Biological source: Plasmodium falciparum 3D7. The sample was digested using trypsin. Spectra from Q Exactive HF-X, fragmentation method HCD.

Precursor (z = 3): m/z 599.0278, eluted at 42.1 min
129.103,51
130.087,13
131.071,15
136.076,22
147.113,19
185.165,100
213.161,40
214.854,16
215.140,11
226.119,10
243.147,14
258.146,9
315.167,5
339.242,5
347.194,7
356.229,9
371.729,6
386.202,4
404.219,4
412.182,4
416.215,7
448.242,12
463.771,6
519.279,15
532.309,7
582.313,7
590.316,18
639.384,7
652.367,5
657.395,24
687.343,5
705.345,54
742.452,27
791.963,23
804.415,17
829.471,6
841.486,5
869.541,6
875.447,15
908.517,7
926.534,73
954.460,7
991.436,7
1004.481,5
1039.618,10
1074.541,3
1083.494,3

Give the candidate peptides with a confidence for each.
1) IVTSLNKIPSPLKEQK (confidence 99%)

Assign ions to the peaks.
y1-H2O at 129.103, y1-NH3 at 130.087, y1 at 147.113, a2 at 185.165, b2 at 213.161, int(NK) at 243.147, y2-NH3 at 258.146, int(SLN) at 315.167, int(KIP) at 339.242, int(LNK) at 356.229, y6(2+) at 371.729, y3-H2O at 386.202, y3 at 404.219, int(TSLN) at 416.215, y8(2+) at 463.771, y4 at 532.309, int(PSPLKE) at 652.367, y6 at 742.452, y14(2+) at 791.963, y7 at 829.471, y15(2+) at 841.486, b8 at 869.541, y8-H2O at 908.517, y8 at 926.534, y9 at 1039.618

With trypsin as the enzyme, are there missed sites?
The missed-cleavage count is 2, with no cut after K7 and K13.

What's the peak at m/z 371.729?
mz=371.729; ion=y6(2+); description=the last 6 residues (PLKEQK), charge 2+

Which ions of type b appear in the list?
b2 and b8.

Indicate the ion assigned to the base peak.
The signal at m/z 185.165 is annotated a2: the first 2 residues (IV), charge 1+, minus CO.